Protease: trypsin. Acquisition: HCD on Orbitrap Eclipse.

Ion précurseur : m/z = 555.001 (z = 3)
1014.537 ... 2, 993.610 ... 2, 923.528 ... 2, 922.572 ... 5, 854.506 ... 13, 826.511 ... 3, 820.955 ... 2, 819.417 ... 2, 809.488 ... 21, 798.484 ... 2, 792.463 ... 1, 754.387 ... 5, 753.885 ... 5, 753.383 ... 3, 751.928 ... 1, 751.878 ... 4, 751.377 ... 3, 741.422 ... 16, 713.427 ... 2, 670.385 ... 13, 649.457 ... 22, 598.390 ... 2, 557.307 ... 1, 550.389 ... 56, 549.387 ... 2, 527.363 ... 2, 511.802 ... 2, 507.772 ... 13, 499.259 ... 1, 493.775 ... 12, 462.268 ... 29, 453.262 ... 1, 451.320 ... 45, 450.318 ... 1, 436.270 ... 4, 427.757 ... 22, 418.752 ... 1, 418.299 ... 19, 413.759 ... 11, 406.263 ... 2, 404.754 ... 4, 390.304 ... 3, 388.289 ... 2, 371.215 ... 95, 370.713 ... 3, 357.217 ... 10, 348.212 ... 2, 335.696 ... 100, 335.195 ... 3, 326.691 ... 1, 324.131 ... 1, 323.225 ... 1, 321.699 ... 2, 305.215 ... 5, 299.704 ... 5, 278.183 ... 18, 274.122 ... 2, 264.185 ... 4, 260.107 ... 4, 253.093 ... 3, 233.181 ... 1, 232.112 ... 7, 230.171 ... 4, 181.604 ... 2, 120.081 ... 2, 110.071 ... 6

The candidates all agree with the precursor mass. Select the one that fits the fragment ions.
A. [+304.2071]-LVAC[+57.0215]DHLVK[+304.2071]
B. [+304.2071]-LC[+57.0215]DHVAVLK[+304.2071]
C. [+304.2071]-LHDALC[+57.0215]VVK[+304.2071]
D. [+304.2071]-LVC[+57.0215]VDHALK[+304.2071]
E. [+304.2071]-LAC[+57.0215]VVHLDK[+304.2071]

Answer: C

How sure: near certain, 99%
Interpreted peaks:
mz,ion
110.07,imm(H)
232.11,int(C[+57.0215]V-CO)
253.09,int(HD)
260.11,int(C[+57.0215]V)
274.12,int(LC[+57.0215])
278.18,b2(2+)
305.22,intact tag
324.13,int(HDA)
326.69,b3-H2O(2+)
335.70,b3(2+)
371.22,b4(2+)
390.30,a1
418.30,b1
418.75,b5-H2O(2+)
427.76,b5(2+)
451.32,y1
507.77,b6(2+)
527.36,a2
550.39,y2
557.31,b7(2+)
649.46,y3
670.39,b3
713.43,a4
741.42,b4
792.46,y4-NH3
809.49,y4
826.51,a5
854.51,b5
922.57,y5
993.61,y6
1014.54,b6